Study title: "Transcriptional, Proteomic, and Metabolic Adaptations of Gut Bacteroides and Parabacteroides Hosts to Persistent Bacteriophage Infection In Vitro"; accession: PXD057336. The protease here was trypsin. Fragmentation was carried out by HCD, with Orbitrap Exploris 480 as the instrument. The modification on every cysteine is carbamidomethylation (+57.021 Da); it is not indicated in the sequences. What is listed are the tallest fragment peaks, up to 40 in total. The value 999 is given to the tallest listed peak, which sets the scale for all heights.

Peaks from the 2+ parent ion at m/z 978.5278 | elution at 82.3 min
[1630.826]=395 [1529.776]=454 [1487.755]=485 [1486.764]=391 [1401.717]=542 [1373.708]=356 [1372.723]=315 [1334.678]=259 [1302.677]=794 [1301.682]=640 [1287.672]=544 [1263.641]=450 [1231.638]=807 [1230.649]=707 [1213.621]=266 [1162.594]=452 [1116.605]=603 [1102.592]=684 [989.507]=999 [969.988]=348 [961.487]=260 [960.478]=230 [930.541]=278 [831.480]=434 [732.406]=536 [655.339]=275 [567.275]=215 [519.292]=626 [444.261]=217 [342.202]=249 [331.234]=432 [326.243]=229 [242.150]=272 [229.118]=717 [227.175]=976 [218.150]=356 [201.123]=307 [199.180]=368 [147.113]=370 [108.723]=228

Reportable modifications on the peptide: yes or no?
No reportable modification.

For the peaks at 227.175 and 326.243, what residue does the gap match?
The gap comes to 99.068. The residue that fits is valine (V), residue mass 99.068.

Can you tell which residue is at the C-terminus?
Lysine (K)

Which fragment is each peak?
- 147.113: y1 +K
- 218.150: y2 +A
- 331.234: y3 +L
- 989.507: y9
- 1102.592: y10 +L
- 1230.649: y11 +Q
- 1287.672: y12 +G
- 1401.717: y13 +N
- 1529.776: y15 +GA
- 1630.826: y16 +T
- 227.175: b2 +IL
- 326.243: b3 +V
- 201.123: y2-NH3
- 1213.621: y11-NH3
- 199.180: a2
- 242.150: QL internal

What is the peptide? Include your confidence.
ILVTGANGQLGNEMQVLAK
Probability: 0.99
Alternative assignments: none found